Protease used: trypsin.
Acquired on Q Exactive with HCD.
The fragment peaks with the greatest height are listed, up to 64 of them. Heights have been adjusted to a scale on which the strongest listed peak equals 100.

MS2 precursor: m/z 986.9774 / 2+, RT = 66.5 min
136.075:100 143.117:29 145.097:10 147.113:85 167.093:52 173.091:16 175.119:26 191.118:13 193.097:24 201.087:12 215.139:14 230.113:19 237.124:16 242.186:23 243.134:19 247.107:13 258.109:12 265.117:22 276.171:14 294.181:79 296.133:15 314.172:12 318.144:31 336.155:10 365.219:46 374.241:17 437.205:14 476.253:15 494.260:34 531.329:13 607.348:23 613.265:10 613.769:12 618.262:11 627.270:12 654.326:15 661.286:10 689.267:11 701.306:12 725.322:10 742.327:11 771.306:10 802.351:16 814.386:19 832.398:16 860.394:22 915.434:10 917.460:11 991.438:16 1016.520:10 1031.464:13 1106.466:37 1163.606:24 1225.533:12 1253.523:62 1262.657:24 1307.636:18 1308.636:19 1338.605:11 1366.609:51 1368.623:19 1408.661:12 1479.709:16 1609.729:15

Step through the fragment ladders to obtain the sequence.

Precursor (2+) at m/z 986.9774: neutral mass 1971.940 Da.

The y ions, taken from the C-terminus, build up from water plus a proton (19.018):
y1 147.113: +128.095 = K
y2 294.181: +147.068 = F
y3 365.219: +71.038 = A
y4 494.260: +129.041 = E
y5 607.348: +113.088 = L/I
y ion 1307.636: +700.288 = a gap of unknown composition
Spacing between the final y ion and MH+: 665.31 = a gap of unknown composition

From a start of one proton (1.007), the b ions read from the N-terminal end:
b2 173.091: +172.084 = a gap consistent with A + T
b3 336.155: +163.064 = Y
b4 437.205: +101.050 = T
b ion 860.394: +423.189 = a gap of unknown composition
b ion 991.438: +131.044 = M
b ion 1106.466: +115.028 = D
b ion 1253.523: +147.057 = F
b ion 1366.609: +113.086 = L/I
b ion 1479.709: +113.100 = L/I

Between the cleavages of b 437.205 and y 1307.636, by the precursor mass: 229.11 = a gap consistent with Q + T
Between the cleavages of b 860.394 and y 1307.636, by the precursor mass: 194.08 = H(+57.02)

Reading, N- to C-terminus: <gap 172.084>YT<gap 229.11>H[Carbamidomethyl]MDFLLEAFK (unresolved stretches are given as masses). Read L as L or I.

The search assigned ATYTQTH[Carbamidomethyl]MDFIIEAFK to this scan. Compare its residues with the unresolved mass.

The gap of 172.084 is AT, calculated 172.085.
The gap of 229.11 is QT, calculated 229.106.
Peptide mass: 1971.940 Da (calculated).

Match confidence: highly likely
What each peak is:
136.075,Imm-Y
145.097,a2
147.113,y1
173.091,b2
201.087,int EA
215.139,int IE-CO
230.113,int TQ
237.124,int TY-CO
243.134,int IE
247.107,int TY-H2O
265.117,int TY
276.171,y2-H2O
294.181,y2
296.133,int TH[Carbamidomethyl]
314.172,int IEA
318.144,b3-H2O
336.155,b3
365.219,y3
374.241,int FII
437.205,b4
476.253,y4-H2O
494.260,y4
607.348,y5
618.262,b10-H2O(2+)
627.270,b10(2+)
654.326,y10(2+)
832.398,a7
860.394,b7
991.438,b8
1106.466,b9
1225.533,a10
1253.523,b10
1307.636,y10
1308.636,y10 13C
1366.609,b11
1479.709,b12